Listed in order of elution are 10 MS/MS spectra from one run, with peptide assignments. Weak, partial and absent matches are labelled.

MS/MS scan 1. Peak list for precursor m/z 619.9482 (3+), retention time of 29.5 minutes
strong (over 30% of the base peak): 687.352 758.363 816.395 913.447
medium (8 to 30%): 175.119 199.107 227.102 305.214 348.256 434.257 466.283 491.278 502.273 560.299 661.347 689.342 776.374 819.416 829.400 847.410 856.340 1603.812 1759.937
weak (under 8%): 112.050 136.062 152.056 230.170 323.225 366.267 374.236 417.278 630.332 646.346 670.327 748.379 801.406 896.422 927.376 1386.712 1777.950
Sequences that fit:
#1 [TMTpro]-EGS[Phospho]ESAPEGQAQQR (95%)
Modified residues: a TMTpro tag on the N-terminus and phosphorylation on S3; Calculated mass: 1856.8226 Da; Precursor mass error: +0.1 ppm; Protein: Y-box-binding protein 1 (Ybx1, P62960); Precursor neutral mass: 1856.823 Da; Residues the ladder does not order: S3-A6, A11-Q13
Identified fragments: y1 at 175.119; y4 at 502.273; y5 at 630.332; y6 at 687.352; y7 at 816.395; y8 at 913.447; b1 at 434.257; b2 at 491.278; y6-17 at 670.327; y8-17 at 896.422; b3-98 at 560.299; b4-98 at 689.342; b5-98 at 776.374; b5-18 at 856.340; b6-98 at 847.410; b6-18 at 927.376; internal PE-28 at 199.107; internal PE at 227.102; whole tag at 305.214

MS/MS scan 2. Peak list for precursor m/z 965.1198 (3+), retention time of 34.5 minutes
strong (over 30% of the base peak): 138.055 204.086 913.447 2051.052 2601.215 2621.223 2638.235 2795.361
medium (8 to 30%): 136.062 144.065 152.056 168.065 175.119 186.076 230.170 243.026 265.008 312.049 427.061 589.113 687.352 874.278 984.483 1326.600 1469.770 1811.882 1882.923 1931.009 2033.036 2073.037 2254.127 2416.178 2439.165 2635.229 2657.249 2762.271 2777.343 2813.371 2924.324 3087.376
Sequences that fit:
#1 [TMTpro]-SESGEK[TMTpro]NEGSES[Phospho]APEGQAQQR (70%)
#2 [TMTpro]-SESGEK[TMTpro]NEGS[Phospho]ESAPEGQAQQR (20%)
The fragments leave the site open.
Protein: Y-box-binding protein 1 (Ybx1, P62960); Precursor neutral mass: 2892.338 Da
Identified fragments under the best match: y1 at 175.119; y6 at 687.352; y8 at 913.447; y9 at 984.483; b8 at 1469.770; y13-98 at 1326.600; b12-98 at 1811.882; b13-98 at 1882.923

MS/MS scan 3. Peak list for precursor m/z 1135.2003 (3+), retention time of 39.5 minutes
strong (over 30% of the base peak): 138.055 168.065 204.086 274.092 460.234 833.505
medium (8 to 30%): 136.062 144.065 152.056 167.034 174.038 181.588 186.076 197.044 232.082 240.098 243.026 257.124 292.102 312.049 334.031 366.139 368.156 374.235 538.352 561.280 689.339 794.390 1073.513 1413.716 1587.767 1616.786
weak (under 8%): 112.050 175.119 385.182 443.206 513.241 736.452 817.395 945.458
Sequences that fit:
#1 [TMTpro]-S[Phospho]PPQQQQQQQQQQQQQQQQQTPGMR (90%)
Modified residues: a TMTpro tag on the N-terminus and phosphorylation on S1; Calculated mass: 3402.5809 Da; Precursor mass error: -0.5 ppm; Protein: Rho GTPase-activating protein 17 (Arhgap17, Q3UIA2); Precursor neutral mass: 3402.579 Da; Residues the ladder does not order: S1-Q16, P22-M24
Identified fragments: y1 at 175.119; y4 at 460.234; y5 at 561.280; y6 at 689.339; y7 at 817.395; y8 at 945.458; y9 at 1073.513; y4-17 at 443.206

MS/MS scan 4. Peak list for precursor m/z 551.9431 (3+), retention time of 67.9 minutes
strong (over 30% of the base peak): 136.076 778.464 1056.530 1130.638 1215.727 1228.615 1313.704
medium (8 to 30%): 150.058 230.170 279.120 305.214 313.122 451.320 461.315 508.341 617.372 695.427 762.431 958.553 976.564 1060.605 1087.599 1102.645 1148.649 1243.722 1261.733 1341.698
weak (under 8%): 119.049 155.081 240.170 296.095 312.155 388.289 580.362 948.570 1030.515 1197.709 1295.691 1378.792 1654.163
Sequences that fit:
#1 [TMTpro]-RPHT[Phospho]PTPGIYM (90%)
#2 [TMTpro]-RPHTPT[Phospho]PGIYM (5%)
The fragments leave the site open.
Modified residues: a TMTpro tag on the N-terminus and phosphorylation on T4; Calculated mass: 1652.8071 Da; Precursor mass error: +0.3 ppm; Protein: Transformer-2 protein homolog beta (Tra2b, P62996); Precursor neutral mass: 1652.807 Da; Residues the ladder does not order: P2-H3, T4-G8
Identified fragments under the best match: y1 at 150.058; y2 at 313.122; b1 at 461.315; b3 at 695.427; b8 at 1228.615; b9 at 1341.698; b4-98 at 778.464; b6-98 at 976.564; b6-18 at 1056.530; b8-98 at 1130.638; b9-98 at 1243.722; a9 at 1313.704; internal PG at 155.081; imm Y at 136.076; whole tag at 305.214

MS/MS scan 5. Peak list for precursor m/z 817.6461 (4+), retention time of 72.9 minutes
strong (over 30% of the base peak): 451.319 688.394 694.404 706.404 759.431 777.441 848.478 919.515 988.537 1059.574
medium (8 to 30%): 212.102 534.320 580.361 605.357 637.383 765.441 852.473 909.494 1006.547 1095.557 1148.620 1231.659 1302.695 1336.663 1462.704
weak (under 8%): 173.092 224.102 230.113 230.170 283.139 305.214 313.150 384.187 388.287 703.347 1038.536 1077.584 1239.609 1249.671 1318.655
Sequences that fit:
#1 [TMTpro]-SAAATAAASAATAASAASGS[Phospho]PGSGEGSAGGEK[TMTpro] (85%)
#2 [TMTpro]-SAAATAAASAATAAS[Phospho]AASGSPGSGEGSAGGEK[TMTpro] (5%)
The fragments leave the site open.
Modified residues: a TMTpro tag on the N-terminus, phosphorylation on S20 and a TMTpro tag on K32; Calculated mass: 3266.5549 Da; Precursor mass error: +0.1 ppm; Protein: Transcription intermediary factor 1-beta (Trim28, Q62318); Precursor neutral mass: 3266.555 Da; Residues the ladder does not order: S1-A3, A13-S20, G22-S23
Identified fragments under the best match: y1 at 451.319; y2 at 580.361; y3 at 637.383; y4 at 694.404; y5 at 765.441; y6 at 852.473; y7 at 909.494; y8 at 1038.536; y9 at 1095.557; y11 at 1239.609; y12 at 1336.663; b3 at 534.320; b4 at 605.357; b5 at 706.404; b6 at 777.441; b7 at 848.478; b8 at 919.515; b9 at 1006.547; b10 at 1077.584; b11 at 1148.620; b12 at 1249.671; y12-18 at 1318.655; y13-98(2+) at 703.347; y14-98 at 1462.704; b5-18 at 688.394; b6-18 at 759.431; b9-18 at 988.537; b10-18 at 1059.574; b12-18 at 1231.659; b13-18 at 1302.695; internal AT at 173.092; internal AAS-18 at 212.102; internal AAS at 230.113; whole tag at 305.214

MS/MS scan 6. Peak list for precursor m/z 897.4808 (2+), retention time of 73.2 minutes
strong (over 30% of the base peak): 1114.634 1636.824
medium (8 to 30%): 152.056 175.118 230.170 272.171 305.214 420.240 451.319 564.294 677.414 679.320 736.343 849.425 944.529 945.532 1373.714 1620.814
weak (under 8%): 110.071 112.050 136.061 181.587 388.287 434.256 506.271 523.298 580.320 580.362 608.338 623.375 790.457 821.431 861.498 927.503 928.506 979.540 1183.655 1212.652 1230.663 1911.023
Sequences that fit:
#1 [TMTpro]-DGSN[Deamidated]GIPGPIGPPGPR as its M+1 isotope (90%)
Modified residues: a TMTpro tag on the N-terminus and deamidation on N4; Calculated mass: 1791.9440 Da; Protein: Collagen alpha-1(II) chain (Col2a1, P28481); Precursor neutral mass: 1792.947 Da (M+1 peak); Residues the ladder does not order: G2-S3, P7-G8, P9-I10, P12-G14
Identified fragments: y1 at 175.118; y2 at 272.171; y5 at 523.298; y6 at 580.320; y8 at 790.457; y10 at 944.529; y12 at 1114.634; y15 at 1373.714; b1 at 420.240; b3 at 564.294; b4 at 679.320; b5 at 736.343; b6 at 849.425; y5-17 at 506.271; y10-17 at 927.503; a6 at 821.431; whole tag at 305.214; y10-17 iso1 at 928.506; y10 iso1 at 945.532

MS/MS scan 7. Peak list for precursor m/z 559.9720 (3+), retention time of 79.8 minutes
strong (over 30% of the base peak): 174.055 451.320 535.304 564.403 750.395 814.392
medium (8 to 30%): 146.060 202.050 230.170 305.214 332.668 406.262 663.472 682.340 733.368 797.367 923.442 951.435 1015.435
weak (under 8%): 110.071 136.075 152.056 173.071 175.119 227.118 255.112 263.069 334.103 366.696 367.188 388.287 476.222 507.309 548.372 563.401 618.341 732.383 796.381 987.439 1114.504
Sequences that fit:
#1 [TMTpro]-TEM[Oxidation]DW[Dioxidation]VLK[TMTpro] (90%)
Modified residues: a TMTpro tag on the N-terminus, oxidation on M3, dioxidation on W5 and a TMTpro tag on K8; Calculated mass: 1676.8941 Da; Precursor mass error: +0.1 ppm; Protein: Heterogeneous nuclear ribonucleoprotein F (Hnrnpf, Q9Z2X1); Precursor neutral mass: 1676.894 Da; Residues the ladder does not order: none
Identified fragments: y1 at 451.320; y2 at 564.403; y3 at 663.472; b1 at 406.262; b2 at 535.304; b3 at 682.340; b4 at 797.367; b5 at 1015.435; b6 at 1114.504; b3-64 at 618.341; b4-64 at 733.368; b5-64 at 951.435; a2 at 507.309; a5 at 987.439; internal M[Oxidation]D at 263.069; internal DW[Dioxidation] at 334.103; whole tag at 305.214

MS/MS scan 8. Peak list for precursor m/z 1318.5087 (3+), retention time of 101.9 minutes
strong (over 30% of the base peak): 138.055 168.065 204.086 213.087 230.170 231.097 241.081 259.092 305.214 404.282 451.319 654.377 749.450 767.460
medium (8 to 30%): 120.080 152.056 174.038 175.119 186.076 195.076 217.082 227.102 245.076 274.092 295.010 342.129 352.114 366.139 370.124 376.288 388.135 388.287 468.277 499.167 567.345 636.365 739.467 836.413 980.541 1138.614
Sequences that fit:
#1 [TMTpro]-VYSLPDGTFS[Phospho]SEEDEEDEEEEEEEEEEEET as its M+1 isotope (20%)
#2 [TMTpro]-VYSLPDGTFSS[Phospho]EEDEEDEEEEEEEEEEEET as its M+1 isotope (20%)
#3 [TMTpro]-VYSLPDGT[Phospho]FSSEEDEEDEEEEEEEEEEEET as its M+1 isotope (15%)
#4 [TMTpro]-VYSLPDGTFSSEEDEEDEEEEEEEEEEEET[Phospho] as its M+1 isotope (5%)
#5 none of these (40%)
The fragments leave the site open.
Precursor neutral mass: 3952.504 Da (M+1 peak)
Identified fragments under the best match: b1 at 404.282; b2 at 567.345; b3 at 654.377; b4 at 767.460; y2-18 at 231.097; b3-18 at 636.365; b4-18 at 749.450; a1 at 376.288; a4 at 739.467; internal EEE-18 at 370.124; internal EEE at 388.135; imm F at 120.080; whole tag at 305.214

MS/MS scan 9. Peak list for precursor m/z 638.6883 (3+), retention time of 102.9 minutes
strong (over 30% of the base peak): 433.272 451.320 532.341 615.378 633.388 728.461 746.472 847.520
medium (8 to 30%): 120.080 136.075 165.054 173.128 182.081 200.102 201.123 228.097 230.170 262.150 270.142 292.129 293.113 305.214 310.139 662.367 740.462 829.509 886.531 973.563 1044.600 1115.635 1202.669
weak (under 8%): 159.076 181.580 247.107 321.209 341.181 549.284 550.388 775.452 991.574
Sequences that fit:
#1 [TMTpro]-QVTITGSAASISLAQY (99%)
Modified residues: a TMTpro tag on the N-terminus; Calculated mass: 1913.0430 Da; Precursor mass error: +0.0 ppm; Precursor neutral mass: 1913.043 Da; Residues the ladder does not order: G6-S7, A8-A14
Identified fragments: y1 at 182.081; y2 at 310.139; b1 at 433.272; b2 at 532.341; b3 at 633.388; b4 at 746.472; b5 at 847.520; b7 at 991.574; y2-18 at 292.129; y2-17 at 293.113; b3-18 at 615.378; b4-18 at 728.461; b5-18 at 829.509; b6-18 at 886.531; b7-18 at 973.563; b8-18 at 1044.600; b9-18 at 1115.635; b10-18 at 1202.669; internal TG at 159.076; internal VT-28 at 173.128; internal AQ at 200.102; internal VT at 201.123; imm Y at 136.075; whole tag at 305.214

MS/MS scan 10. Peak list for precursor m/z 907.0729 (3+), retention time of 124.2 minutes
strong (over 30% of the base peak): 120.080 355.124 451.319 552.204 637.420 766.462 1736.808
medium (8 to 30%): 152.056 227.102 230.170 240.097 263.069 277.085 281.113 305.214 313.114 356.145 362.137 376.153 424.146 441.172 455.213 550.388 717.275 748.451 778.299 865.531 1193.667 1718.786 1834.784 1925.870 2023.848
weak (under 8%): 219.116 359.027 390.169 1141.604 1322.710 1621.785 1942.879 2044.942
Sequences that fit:
#1 [TMTpro]-K[TMTpro]EEEEEEDEDDDS[Phospho]K[TMTpro] as its M+1 isotope (30%)
#2 none of these (70%)
Precursor neutral mass: 2718.197 Da (M+1 peak)
Identified fragments: y1 at 451.319; whole tag at 305.214

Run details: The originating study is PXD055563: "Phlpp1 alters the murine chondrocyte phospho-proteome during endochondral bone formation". organism=Mus musculus. The sample: material: chondrocytes; extract: phosphopeptide enriched (Fe-NTA); fraction: 07. Peptides were generated by digestion with trypsin. Measurements were performed with Orbitrap Fusion Lumos as the instrument.